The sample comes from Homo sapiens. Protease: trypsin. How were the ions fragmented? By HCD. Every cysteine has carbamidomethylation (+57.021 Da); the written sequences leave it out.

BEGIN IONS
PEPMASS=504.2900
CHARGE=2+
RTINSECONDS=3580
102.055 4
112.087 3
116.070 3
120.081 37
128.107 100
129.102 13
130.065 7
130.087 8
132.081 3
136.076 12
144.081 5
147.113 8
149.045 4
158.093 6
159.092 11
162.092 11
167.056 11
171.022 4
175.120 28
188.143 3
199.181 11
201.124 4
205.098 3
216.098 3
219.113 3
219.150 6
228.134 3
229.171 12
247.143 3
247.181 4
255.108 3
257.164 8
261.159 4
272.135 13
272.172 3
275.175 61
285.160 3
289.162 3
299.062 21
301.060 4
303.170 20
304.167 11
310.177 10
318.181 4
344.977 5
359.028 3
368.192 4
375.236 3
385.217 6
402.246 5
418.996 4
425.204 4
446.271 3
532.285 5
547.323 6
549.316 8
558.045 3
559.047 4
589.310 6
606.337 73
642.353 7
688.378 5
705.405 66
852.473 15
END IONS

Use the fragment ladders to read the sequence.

A neutral mass of 1006.565 Da follows from the precursor at m/z 504.2900 with charge 2+.

The y series is read from the C-terminus and starts from water plus a proton (19.018):
y1 175.120: +156.102 = R
y2 289.162: +114.042 = N
y4 549.316: +260.154 = a gap that could be F + L/I
y ion 705.405: +156.089 = a gap that could be R, or G + V
y ion 852.473: +147.068 = F
Whole peptide (MH+) minus the last y ion: 155.10 = L/I with the terminal +42.01

The b-ion series, read from the N-terminus, with a start of 1.007 (one proton):
b ion 303.170: +302.163 = an unresolved gap
b ion 402.246: +99.076 = V
b ion 606.337: +204.091 = a gap that could be F + G
What remains between the final b ion and the whole peptide (MH+, less water)? 383.23 = an unresolved gap

From b 402.246, y 549.316 and the neutral mass: 57.02 = G
From b 606.337, y 549.316 and the neutral mass: 147.07 = F
From b 606.337, y 289.162 and the neutral mass: 113.08 = L/I

The peptide assignment is (ac)-LFVGFLNR, for which the calculated mass is 1006.560 Da. These steps cannot tell L from I.

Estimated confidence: very high, 99%
Peak annotations: a1 at 128.107, b5 at 606.337, y6 at 705.405, a2 at 275.175, imm F at 120.081, y1 at 175.120, b2 at 303.170, y7 at 852.473, y2-NH3 at 272.135, internal-FVG at 304.167, y4 at 549.316, y1-NH3 at 158.093, internal-FV-CO at 219.150, y3-NH3 at 385.217, y5-NH3 at 589.310, b3 at 402.246, y4-NH3 at 532.285, y6-NH3 at 688.378, internal-GFL at 318.181, internal-FL at 261.159, internal-LN at 228.134, b2-H2O at 285.160, imm R-NH3 at 112.087, internal-GF at 205.098, y2 at 289.162, internal-FV at 247.143